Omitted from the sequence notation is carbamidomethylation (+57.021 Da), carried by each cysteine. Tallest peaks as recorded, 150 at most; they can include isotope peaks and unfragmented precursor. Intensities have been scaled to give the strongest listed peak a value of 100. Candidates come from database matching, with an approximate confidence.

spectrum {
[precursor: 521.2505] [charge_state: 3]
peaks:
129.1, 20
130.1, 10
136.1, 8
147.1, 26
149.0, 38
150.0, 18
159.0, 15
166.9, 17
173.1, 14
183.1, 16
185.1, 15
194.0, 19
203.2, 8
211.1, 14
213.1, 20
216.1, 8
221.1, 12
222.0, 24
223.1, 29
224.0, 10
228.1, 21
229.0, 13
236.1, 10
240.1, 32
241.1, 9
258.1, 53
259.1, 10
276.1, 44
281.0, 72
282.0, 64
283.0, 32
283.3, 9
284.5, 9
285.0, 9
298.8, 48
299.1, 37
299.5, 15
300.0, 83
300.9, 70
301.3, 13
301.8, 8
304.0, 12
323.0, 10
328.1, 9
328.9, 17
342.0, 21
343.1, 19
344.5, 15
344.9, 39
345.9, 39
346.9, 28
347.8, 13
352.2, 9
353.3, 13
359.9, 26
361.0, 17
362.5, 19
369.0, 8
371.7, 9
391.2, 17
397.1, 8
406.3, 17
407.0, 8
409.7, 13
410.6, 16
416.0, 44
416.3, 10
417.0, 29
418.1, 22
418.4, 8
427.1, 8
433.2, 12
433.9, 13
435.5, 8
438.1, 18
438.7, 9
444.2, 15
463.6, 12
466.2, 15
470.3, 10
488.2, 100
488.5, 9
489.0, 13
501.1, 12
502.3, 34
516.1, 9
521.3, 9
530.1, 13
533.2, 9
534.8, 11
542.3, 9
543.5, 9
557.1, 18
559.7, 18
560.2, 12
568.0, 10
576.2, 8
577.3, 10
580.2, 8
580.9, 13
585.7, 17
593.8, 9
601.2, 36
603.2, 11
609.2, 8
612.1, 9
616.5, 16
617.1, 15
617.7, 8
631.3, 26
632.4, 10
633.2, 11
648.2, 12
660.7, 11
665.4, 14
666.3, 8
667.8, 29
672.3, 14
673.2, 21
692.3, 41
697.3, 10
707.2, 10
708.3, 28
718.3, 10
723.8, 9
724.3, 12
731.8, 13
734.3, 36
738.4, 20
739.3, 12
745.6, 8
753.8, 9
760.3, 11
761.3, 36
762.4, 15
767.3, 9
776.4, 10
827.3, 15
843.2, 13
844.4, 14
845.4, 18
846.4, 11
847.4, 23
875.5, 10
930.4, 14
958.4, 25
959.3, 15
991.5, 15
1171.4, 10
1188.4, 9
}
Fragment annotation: y1 = 147.1, y2 = 276.1, y3 = 391.2, y4 = 488.2, y5 = 601.2, y6 = 738.4, y7 = 875.5, y7²⁺ = 438.1, y9²⁺ = 559.7, y11²⁺ = 667.8, y12²⁺ = 731.8, b2 = 228.1, b4 = 444.2, b5 = 501.1, b10 = 1171.4, b12²⁺ = 708.3, imm W = 159.0, y6 iso1 = 739.3
Candidate sequences:
1) VQTDGWHHIPDEK [0.99]
Chemical formula: C69H100N20O22; Precursor error: -1.6 ppm; Backbone bonds with an ion: 11 of 12; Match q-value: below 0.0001; Protein: Phospholipid/glycerol acyltransferase (Tery_2931, Q110H9); Position in protein: 42-54; Taxon: Trichodesmium erythraeum

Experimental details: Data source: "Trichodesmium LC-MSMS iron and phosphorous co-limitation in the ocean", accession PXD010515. Sampled organism(s): Trichodesmium erythraeum IMS101. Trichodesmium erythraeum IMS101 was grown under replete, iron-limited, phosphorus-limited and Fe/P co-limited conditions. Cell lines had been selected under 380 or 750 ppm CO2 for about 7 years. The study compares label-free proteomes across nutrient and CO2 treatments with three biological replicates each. Cleaved with trypsin. Instrument of acquisition: Orbitrap Fusion. Fragment masses are of low resolution, good to about 0.5 m/z.